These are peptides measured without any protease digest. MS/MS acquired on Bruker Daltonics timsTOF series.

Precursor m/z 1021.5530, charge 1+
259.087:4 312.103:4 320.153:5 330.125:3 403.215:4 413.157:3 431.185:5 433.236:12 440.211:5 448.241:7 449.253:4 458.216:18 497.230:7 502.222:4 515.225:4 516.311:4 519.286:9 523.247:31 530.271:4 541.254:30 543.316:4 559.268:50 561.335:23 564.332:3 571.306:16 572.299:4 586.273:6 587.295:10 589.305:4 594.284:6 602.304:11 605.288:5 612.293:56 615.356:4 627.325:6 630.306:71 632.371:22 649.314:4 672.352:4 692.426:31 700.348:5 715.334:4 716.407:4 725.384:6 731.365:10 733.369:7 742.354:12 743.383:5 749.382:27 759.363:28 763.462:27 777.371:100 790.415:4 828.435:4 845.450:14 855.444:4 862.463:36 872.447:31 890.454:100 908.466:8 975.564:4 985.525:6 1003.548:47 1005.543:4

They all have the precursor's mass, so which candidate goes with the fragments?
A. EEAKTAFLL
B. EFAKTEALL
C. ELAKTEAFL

Answer: A
In terms of matched b and y ions, the counts are 10 for A, 2 for B and 4 for C.

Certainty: 99%
Ions assigned: 777.371 [b7] | 890.454 [b8] | 630.306 [b6] | 612.293 [b6-H2O] | 559.268 [b5] | 1003.548 [prec-H2O] | 862.463 [a8] | 872.447 [b8-H2O] | 692.426 [y6] | 541.254 [b5-H2O] | 759.363 [b7-H2O] | 763.462 [y7] | 749.382 [a7] | 458.216 [b4] | 433.236 [int. TAFL] | 602.304 [a6] | 440.211 [b4-H2O] | 320.153 [int. TAF] | 259.087 [b2] | 564.332 [y5] | 330.125 [b3]